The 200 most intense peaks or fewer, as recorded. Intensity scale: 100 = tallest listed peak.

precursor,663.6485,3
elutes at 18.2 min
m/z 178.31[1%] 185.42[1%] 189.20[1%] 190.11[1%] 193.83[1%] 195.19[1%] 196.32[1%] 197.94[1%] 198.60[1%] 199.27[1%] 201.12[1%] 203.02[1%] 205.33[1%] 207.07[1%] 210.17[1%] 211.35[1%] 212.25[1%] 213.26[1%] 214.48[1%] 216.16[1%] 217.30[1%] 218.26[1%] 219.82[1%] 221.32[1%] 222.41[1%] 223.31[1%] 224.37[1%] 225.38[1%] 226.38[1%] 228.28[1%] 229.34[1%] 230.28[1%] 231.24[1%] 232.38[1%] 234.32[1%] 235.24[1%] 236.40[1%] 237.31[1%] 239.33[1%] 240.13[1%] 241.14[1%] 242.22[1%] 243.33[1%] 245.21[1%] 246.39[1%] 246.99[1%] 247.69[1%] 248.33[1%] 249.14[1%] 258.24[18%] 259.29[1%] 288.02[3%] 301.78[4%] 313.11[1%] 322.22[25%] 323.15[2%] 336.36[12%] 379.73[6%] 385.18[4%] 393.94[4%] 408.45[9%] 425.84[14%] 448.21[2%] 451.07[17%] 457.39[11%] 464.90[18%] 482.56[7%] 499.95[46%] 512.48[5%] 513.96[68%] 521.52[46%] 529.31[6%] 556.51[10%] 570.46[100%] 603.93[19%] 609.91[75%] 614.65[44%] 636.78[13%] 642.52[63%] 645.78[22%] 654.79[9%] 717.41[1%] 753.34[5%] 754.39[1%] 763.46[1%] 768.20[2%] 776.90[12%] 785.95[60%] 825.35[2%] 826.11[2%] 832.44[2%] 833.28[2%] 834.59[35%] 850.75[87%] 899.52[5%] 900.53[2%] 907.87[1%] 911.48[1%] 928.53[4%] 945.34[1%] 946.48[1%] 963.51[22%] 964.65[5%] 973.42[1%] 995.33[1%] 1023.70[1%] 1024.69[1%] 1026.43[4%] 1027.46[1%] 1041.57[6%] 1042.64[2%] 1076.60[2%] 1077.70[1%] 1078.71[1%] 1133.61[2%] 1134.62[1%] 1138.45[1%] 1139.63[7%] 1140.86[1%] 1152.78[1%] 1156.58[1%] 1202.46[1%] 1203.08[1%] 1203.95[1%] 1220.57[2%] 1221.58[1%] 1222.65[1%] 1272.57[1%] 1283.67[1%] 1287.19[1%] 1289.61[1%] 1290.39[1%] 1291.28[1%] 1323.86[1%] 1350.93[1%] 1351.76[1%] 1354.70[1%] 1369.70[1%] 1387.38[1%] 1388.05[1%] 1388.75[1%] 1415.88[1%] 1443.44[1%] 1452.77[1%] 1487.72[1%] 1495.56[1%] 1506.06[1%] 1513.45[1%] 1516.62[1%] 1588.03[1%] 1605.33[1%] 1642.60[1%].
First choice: (tmt)-RSES(ph)SGILPNTTDM(ox)R (medium); else (tmt)-RS(ph)ESSGILPNTTDM(ox)R (very low)
Peak identities under the best match:
mz,ion
301.78,b3++
322.22,y2
336.36,b4-H3PO4++
379.73,b5-H3PO4++
385.18,b4++
408.45,b6-H3PO4++
425.84,y7++
457.39,b6++
464.90,b7-H3PO4++
482.56,y8++
513.96,b7++
521.52,b8-H3PO4++
570.46,b8++
609.91,b9-H2O++
645.78,y12-H3PO4++
753.34,y6
754.39,y6 isotope
776.90,b12++
825.35,b13-H2O++
834.59,b13++
928.53,b7-H3PO4
963.51,y8
964.65,y8 isotope
1026.43,b7
1027.46,b7 isotope
1041.57,b8-H3PO4
1042.64,b8-H3PO4 isotope
1076.60,y9
1077.70,y9 isotope
1139.63,b8
1220.57,y11
1221.58,y11 isotope

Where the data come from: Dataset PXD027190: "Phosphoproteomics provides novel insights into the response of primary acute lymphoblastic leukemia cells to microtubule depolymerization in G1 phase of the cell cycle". Sampled organism(s): Homo sapiens. Sample details: strain: ALL-5 primary acute lymphoblastic leukemia cells; material: cells (G1 phase, elutriated); health: acute lymphoblastic leukemia; medium: Iscove's Modified Dulbecco's Medium with supplements; extract: phosphopeptide enriched (TiO2 and Fe-NTA). Digestion of the proteins employed trypsin. For these measurements the instrument was Orbitrap Fusion Lumos. Fragment m/z values are accurate only to about 0.5.